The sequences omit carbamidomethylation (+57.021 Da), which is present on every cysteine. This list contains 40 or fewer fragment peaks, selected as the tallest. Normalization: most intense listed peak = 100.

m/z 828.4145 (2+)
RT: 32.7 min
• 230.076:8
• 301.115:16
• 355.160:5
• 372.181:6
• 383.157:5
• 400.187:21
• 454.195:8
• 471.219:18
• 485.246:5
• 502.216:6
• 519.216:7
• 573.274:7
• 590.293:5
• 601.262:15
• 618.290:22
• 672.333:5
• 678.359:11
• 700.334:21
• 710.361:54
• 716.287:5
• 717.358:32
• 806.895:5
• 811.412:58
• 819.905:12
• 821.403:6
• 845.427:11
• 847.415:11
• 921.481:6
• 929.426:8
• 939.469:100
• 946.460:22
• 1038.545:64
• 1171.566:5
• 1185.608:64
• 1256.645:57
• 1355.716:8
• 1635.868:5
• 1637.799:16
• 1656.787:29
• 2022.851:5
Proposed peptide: DNAVAFVQTPQYFR
Confidence in the match: secure
Mods: none
Molecular formula: C76H110N20O22
Theoretical neutral mass: 1654.8104 Da
Share of listed intensity explained: 84%
Backbone bonds with an ion: 9 of 13
Order not shown by the fragments: D1-N2, P10-Q11, Y12-R14
What each peak is:
- b2, 230.076
- b3, 301.115
- b4-NH3, 383.157
- b4, 400.187
- b5-NH3, 454.195
- b5, 471.219
- y3, 485.246
- a6, 590.293
- b6-NH3, 601.262
- b6, 618.290
- y11++, 678.359
- b7-NH3, 700.334
- y5, 710.361
- b7, 717.358
- y6, 811.412
- parent-NH3++, 819.905
- b8, 845.427
- b9-NH3, 929.426
- y7, 939.469
- b9, 946.460
- y8, 1038.545
- b11, 1171.566
- y9, 1185.608
- y10, 1256.645
- y11, 1355.716

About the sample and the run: Sample: Phytophthora nicotianae. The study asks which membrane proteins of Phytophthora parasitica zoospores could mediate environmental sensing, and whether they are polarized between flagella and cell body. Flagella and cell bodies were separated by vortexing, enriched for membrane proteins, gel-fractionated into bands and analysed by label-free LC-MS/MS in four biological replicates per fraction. Experimental condition: material: zoospore cell body membrane fraction; time: zoospore stage; medium: V8 liquid medium, then 2% water agar for 7 days, zoospores released in water; extract: membrane-enriched (Mem-PER), SDS-PAGE gel band in-gel tryptic digest. The protease used was trypsin. Mass spectrometer used: timsTOF Pro.